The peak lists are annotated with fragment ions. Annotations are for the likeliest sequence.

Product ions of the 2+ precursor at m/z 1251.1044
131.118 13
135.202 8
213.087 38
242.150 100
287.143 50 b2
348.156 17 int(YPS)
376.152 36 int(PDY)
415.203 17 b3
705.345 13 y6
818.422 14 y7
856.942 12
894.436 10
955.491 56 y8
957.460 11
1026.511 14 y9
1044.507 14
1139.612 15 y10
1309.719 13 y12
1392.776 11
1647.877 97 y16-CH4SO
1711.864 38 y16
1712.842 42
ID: (ac)-MIQPDYPSAM(ox)GLLAHLNSDELK [probable]
Explained intensity: 59%
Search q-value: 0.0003
Protein's organism: Trichoplusia ni

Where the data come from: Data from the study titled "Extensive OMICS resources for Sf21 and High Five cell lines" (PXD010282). The study covers Spodoptera frugiperda and Trichoplusia ni. Conditions of this sample: strain: High Five; material: cells; extract: tryptic peptides, high pH reversed-phase prefractionated; method: MaxQuant Andromeda peak list, HCD FTMS. Peptides were generated by digestion with trypsin. Processing: isotope clusters collapsed and converted to charge 1; other peaks left as measured.